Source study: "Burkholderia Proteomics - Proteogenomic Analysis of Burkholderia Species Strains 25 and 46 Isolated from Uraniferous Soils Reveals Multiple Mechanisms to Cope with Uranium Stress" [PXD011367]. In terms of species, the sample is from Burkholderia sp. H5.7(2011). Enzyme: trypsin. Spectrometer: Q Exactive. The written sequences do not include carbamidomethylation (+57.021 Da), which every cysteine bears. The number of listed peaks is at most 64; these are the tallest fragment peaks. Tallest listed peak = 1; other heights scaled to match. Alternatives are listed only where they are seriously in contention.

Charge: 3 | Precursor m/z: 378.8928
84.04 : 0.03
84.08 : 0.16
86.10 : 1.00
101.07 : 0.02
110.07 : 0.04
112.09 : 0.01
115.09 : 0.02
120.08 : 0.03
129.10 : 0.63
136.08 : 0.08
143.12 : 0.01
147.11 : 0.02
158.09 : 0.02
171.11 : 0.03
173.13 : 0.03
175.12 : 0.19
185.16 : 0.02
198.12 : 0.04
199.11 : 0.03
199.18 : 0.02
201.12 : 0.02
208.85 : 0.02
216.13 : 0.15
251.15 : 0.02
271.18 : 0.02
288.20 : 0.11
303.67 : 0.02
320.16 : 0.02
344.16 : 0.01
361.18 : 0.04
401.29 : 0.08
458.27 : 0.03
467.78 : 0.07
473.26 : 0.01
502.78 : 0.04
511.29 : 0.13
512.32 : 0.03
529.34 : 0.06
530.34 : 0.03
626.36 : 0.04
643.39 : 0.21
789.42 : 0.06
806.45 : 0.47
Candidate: ISKYNQLLR (99%)
PTMs: none | Molecular formula: C51H87N15O14 | Matched intensity: 75%
Fragment annotation: 84.04 is immonium Q-NH3; 84.08 is immonium K-NH3; 86.10 is immonium L/I; 101.07 is immonium Q; 112.09 is immonium R-NH3; 136.08 is immonium Y; 158.09 is y1-NH3; 173.13 is a2; 175.12 is y1; 198.12 is int(SK-H2O); 201.12 is b2; 216.13 is int(SK); 271.18 is y2-NH3; 288.20 is y2; 401.29 is y3; 467.78 is y7^2; 502.78 is y8-NH3^2; 511.29 is y8^2; 512.32 is y4-NH3; 529.34 is y4; 626.36 is y5-NH3; 643.39 is y5; 789.42 is y6-NH3; 806.45 is y6